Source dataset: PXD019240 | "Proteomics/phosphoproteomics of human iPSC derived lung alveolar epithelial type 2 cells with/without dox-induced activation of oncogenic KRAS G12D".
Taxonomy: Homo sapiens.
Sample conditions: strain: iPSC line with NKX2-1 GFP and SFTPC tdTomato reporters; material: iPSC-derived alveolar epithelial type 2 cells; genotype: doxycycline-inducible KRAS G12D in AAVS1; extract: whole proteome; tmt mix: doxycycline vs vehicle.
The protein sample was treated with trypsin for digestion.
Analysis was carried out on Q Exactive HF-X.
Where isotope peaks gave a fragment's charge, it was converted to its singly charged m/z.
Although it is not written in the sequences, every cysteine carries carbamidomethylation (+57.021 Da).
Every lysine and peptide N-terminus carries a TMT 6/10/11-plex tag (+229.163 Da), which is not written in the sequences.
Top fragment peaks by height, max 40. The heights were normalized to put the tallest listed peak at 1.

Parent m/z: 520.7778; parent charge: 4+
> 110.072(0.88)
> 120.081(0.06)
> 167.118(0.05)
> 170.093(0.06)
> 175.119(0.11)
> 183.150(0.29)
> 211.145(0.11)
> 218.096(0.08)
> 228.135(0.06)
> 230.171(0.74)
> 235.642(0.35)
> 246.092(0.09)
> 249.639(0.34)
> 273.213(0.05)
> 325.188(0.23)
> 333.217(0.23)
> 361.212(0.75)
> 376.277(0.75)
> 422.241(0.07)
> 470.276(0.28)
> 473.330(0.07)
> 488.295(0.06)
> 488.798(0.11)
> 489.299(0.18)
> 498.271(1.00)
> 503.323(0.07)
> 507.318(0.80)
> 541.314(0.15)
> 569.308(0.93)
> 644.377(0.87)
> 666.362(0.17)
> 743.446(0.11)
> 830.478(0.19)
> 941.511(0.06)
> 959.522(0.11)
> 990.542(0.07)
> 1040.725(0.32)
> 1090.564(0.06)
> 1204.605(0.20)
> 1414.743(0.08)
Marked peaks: 376.277 y1 +K | 507.318 y2 +M | 644.377 y3 +H | 743.446 y4 +V | 830.478 y5 +S | 959.522 y6 +E | 1090.564 y7 +M | 1204.605 y8 +N | 1414.743 y10 +PI | 361.212 b1 +M | 498.271 b2 +H | 249.639 b2++ | 569.308 b3 +A | 666.362 b4 +P | 990.542 b7 +PIN | 941.511 y6-H2O | 333.217 a1 | 470.276 a2 | 541.314 a3 | 183.150 internal PI-CO | 211.145 internal PI | 218.096 internal NM-CO | 228.135 internal IN | 246.092 internal NM | 325.188 internal PIN | 422.241 internal PPIN | 110.072 imm. H | 230.171 whole tag
Plausible peptides:
1) MHAPPINMESVHMK	99%
Monoisotopic mass: 2079.0833 Da; Mass error: -0.6 ppm; Matched intensity: 87%; Bonds covered: 12 of 13; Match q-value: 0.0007; Organism: Homo sapiens; Observed mass: 2079.082 Da; Order not shown by the fragments: P5-I6